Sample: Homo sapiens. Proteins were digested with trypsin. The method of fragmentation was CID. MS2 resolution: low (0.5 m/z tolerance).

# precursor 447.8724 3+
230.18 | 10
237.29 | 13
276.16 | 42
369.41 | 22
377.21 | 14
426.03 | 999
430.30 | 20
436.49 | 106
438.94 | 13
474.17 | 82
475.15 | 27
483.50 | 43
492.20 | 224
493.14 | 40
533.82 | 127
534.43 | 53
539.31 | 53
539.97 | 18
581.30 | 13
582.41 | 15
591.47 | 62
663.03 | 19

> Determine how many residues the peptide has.
Residue count: 10.

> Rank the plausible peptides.
C(+57.02)DTDLRGWYR (confidence 99%)

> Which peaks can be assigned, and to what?
b2 = 276.16; y5²⁺ = 369.41; y6²⁺ = 426.03; b4-H2O = 474.17; b4-H2O+i = 475.15; y7²⁺ = 483.50; b4 = 492.20; b4+i = 493.14; y8²⁺ = 533.82; y9²⁺ = 591.47

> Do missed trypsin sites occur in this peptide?
The peptide has 1, after R6.